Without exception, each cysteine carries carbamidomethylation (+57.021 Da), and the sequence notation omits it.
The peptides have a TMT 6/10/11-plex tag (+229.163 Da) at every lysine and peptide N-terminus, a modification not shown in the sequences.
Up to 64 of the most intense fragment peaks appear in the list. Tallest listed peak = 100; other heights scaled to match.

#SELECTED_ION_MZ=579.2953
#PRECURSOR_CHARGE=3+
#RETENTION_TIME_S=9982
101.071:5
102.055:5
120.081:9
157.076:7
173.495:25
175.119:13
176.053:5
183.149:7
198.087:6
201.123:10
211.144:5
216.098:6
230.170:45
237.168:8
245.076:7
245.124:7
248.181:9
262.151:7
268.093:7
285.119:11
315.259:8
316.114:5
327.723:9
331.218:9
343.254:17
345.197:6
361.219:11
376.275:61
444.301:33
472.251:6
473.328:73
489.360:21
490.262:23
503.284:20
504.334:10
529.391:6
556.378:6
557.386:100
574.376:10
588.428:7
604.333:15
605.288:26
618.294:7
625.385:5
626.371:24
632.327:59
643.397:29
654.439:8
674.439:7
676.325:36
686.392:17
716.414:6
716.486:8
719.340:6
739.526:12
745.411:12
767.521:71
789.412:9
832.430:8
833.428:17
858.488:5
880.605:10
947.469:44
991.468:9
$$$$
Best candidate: ICELSDLADEVSR
Probability: 99%
PTMs: only the fixed ones | Monoisotopic mass: 1734.8661 Da | Mass error: -1.2 ppm | Share of listed intensity explained: 34% | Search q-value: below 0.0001 | Order not fixed by the main ion series: S5-D6
What each peak is:
ion	m/z
y1	175.119
y2	262.151
y3	361.219
y4	490.262
y5	605.288
y6	676.325
y7	789.412
y9	991.468
b1	343.254
b2	503.284
b3	632.327
b4	745.411
b6	947.469
y2-NH3	245.124
y4-H2O	472.251
a1	315.259
a3	604.333
int. ADE	316.114
imm. E	102.055
tag ion	230.170

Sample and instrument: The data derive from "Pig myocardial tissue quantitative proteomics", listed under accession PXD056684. Organism: Sus scrofa domesticus. Sample conditions: strain: Large White; material: myocardial tissue. The digest was prepared with trypsin. Acquisition: HCD on Orbitrap Fusion.